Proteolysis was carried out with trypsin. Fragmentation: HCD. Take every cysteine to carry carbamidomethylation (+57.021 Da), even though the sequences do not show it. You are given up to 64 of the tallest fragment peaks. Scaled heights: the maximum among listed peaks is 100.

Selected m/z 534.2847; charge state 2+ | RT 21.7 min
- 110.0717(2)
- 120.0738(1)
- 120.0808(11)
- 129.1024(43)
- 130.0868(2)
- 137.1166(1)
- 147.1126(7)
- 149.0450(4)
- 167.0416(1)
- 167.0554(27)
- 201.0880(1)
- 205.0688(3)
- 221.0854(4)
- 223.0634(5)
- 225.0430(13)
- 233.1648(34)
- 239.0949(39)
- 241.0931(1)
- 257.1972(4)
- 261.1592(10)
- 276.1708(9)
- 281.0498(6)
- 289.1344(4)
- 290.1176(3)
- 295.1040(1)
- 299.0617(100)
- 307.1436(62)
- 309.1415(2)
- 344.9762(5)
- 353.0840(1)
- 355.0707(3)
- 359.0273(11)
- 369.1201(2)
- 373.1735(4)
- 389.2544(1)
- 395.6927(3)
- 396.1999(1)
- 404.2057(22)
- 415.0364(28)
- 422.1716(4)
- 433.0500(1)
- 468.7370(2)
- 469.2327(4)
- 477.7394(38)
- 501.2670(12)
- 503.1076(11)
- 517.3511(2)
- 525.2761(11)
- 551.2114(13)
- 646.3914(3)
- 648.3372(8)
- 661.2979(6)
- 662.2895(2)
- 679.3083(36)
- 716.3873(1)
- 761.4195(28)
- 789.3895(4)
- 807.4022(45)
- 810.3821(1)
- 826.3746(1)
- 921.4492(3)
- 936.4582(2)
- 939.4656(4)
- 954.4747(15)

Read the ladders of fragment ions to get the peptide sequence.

The uncharged mass of the precursor at m/z 534.2847 (2+) is 1066.555 Da.

y series | from C-terminus | start H2O + H+ (19.018):
y1 147.1126: +128.0948 = K
y2 307.1436: +160.0310 = C(+57.02)
y3 422.1716: +115.0280 = D
y4 551.2114: +129.0398 = E
y5 679.3083: +128.0969 = K
y6 807.4022: +128.0939 = K
y7 954.4747: +147.0725 = F
Subtracting the last y ion from MH+: 113.09 = L/I

b series, read from the N-terminus, starting from a proton (1.007):
b2 261.1592: +260.1519 = a gap that may be F + L/I (this step gives no order)
b3 389.2544: +128.0952 = K
b4 517.3511: +128.0967 = K
b5 646.3914: +129.0403 = E
b6 761.4195: +115.0281 = D
b7 921.4492: +160.0297 = C(+57.02)
Step from the final b ion to the whole peptide (MH+ - H2O): 128.10 = K

The matching sequence is IFKKEDCK, which has a calculated mass of 1066.548 Da. Telling L from I takes more than these masses.

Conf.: very high
Assigned peaks:
ion	m/z
y1	147.1126
y2	307.1436
y3	422.1716
y4	551.2114
y5	679.3083
y6	807.4022
y6²⁺	404.2057
y7	954.4747
y7²⁺	477.7394
b2	261.1592
b3	389.2544
b4	517.3511
b5	646.3914
b6	761.4195
b7	921.4492
y1-H2O	129.1024
y1-NH3	130.0868
y2-H2O	289.1344
y2-NH3	290.1176
y5-H2O	661.2979
y6-H2O	789.3895
y6-NH3²⁺	395.6927
y7-H2O	936.4582
y7-H2O²⁺	468.7370
a2	233.1648
p-H2O²⁺	525.2761
internal KK	257.1972
internal FK	276.1708
internal KED	373.1735
internal KKED	501.2670
immonium F	120.0808